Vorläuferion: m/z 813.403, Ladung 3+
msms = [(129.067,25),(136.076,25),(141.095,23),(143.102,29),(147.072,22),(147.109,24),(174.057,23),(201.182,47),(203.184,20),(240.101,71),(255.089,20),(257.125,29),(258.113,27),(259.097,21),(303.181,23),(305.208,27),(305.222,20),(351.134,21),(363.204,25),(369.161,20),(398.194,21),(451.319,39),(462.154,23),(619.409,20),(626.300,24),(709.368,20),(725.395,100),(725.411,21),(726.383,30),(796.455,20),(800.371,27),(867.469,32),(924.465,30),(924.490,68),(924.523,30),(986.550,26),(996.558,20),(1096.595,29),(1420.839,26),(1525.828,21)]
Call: [Acetyl]-MEQQQLQQSGAATAGAAPPVEGAR (prob. 0.90)
Elemental formula: C100H164N32O37S | Intensity explained: 28% | Bonds covered: 7 of 23 | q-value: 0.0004 | Organism: Arachis hypogaea | Stretches of unproven order: E2-L6, Q7-A12, T13-A14, P18-E21, G22-R24
Fragment matches:
174.06,b1
303.18,y3
363.20,y7++
725.40,y7
800.37,b6
867.47,y9
924.49,y10
1096.60,y12

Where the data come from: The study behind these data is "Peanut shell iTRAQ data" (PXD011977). The sample under study is from Arachis hypogaea. Sample details: run type: fraction series; material: shell; extract: high-pH reversed-phase peptide fraction; itraq channels: mixed treatment conditions. Cleaved with trypsin. Analysis was carried out on TripleTOF 5600.